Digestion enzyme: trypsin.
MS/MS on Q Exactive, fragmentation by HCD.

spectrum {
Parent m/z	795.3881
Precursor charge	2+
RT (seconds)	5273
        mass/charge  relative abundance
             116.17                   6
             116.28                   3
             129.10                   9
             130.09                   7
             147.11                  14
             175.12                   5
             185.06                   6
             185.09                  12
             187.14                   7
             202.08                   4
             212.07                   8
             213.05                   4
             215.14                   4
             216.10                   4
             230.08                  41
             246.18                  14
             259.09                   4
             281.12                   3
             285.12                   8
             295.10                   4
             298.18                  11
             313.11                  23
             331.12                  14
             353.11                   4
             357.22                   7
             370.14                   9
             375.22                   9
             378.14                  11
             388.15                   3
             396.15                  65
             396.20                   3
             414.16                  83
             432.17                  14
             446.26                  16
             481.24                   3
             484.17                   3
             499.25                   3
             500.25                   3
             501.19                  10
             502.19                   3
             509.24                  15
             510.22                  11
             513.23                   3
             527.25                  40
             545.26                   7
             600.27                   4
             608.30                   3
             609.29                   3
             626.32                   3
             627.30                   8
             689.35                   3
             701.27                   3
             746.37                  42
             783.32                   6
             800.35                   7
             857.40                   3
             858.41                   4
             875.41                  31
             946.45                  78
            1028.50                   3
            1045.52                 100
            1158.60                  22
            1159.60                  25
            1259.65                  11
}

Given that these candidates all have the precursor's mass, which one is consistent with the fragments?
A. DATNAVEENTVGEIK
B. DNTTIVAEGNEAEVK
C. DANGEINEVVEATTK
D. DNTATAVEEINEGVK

Option B. b and y ions matched in the spectrum: 2 for A, 15 for B, 2 for C and 5 for D.

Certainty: firm
Assigned peaks: 129.10: y1-H2O, 130.09: y1-NH3, 147.11: y1, 187.14: TI-CO internal, 202.08: a2, 212.07: b2-H2O, 213.05: b2-NH3, 215.14: TI internal, 216.10: NT internal, 230.08: b2, 246.18: y2, 313.11: b3-H2O, 331.12: b3, 357.22: y3-H2O, 375.22: y3, 414.16: b4-H2O, 432.17: b4, 446.26: y4, 527.25: b5-H2O, 545.26: b5, 626.32: b6-H2O, 627.30: b6-NH3, 689.35: y6, 746.37: y7, 857.40: y8-H2O, 875.41: y8, 946.45: y9, 1028.50: y10-NH3, 1045.52: y10, 1158.60: y11, 1159.60: y11+i, 1259.65: y12